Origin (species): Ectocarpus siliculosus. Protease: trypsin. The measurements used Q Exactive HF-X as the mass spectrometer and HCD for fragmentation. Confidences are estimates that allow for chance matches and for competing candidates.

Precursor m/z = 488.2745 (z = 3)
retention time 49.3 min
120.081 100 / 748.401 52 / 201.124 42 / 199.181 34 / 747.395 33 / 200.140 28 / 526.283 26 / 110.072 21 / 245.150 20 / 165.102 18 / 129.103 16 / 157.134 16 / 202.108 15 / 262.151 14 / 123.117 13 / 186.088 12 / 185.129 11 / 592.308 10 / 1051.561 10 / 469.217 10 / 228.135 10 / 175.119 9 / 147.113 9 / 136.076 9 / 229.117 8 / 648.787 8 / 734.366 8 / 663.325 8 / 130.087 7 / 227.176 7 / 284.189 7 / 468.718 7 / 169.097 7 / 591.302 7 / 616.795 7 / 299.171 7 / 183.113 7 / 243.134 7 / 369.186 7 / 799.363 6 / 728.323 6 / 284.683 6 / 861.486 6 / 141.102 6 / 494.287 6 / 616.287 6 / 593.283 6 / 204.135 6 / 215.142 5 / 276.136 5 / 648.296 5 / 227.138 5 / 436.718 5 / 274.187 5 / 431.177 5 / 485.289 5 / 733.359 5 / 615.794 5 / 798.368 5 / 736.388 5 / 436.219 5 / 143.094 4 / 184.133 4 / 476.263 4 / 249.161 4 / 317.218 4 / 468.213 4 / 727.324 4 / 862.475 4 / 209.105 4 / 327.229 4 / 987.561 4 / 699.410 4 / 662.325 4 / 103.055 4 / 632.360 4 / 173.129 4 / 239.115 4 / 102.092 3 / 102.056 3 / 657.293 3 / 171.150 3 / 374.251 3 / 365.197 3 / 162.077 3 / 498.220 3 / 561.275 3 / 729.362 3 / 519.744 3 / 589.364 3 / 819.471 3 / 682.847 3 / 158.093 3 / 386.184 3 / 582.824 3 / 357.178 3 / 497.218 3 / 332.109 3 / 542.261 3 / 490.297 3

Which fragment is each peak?
- 147.113: y1
- 490.297: y4
- 589.364: y5
- 1051.561: y9
- 526.283: y9++
- 582.824: y10++
- 185.129: b2
- 299.171: b3
- 129.103: y1-H2O
- 130.087: y1-NH3
- 819.471: y7-CH4SO
- 987.561: y9-CH4SO
- 494.287: y9-CH4SO++
- 157.134: a2
- 120.081: F immonium

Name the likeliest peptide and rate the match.
LANLPAFM[+15.9949]VTNKK
Probability correct: 99%

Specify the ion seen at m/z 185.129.
The ion at m/z 185.129 is b2, corresponding to the first 2 residues (LA), charge 1+.